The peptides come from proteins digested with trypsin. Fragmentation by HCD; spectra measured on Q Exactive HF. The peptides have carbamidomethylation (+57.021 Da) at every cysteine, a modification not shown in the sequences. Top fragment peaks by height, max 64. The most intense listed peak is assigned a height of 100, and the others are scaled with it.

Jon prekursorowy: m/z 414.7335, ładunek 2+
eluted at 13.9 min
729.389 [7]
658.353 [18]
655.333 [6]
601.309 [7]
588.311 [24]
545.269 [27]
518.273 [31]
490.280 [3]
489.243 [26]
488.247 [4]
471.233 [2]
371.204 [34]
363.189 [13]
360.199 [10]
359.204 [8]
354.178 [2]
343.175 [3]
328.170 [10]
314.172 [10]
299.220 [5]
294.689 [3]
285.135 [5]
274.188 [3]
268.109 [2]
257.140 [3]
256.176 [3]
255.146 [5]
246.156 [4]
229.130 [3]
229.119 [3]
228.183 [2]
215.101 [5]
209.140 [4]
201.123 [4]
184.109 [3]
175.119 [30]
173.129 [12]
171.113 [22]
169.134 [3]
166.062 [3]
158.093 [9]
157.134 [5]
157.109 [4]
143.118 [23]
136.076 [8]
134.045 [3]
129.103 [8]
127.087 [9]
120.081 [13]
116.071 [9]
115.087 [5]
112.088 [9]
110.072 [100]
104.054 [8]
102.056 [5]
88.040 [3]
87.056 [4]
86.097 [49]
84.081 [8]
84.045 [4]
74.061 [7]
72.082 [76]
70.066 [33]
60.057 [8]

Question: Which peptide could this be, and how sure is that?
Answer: VALGESPR
Assignment confidence: 99%

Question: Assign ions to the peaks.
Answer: y1 at 175.119, y3 at 359.204, y4 at 488.247, y5 at 545.269, y6 at 658.353, y7 at 729.389, b2 at 171.113, y1-H2O at 157.109, y1-NH3 at 158.093, y2-NH3 at 255.146, a2 at 143.118, Imm-P at 70.066, Imm-V at 72.082, Imm-E-H2O at 84.045, Imm-L/I at 86.097, Imm-E at 102.056, Imm-R-NH3 at 112.088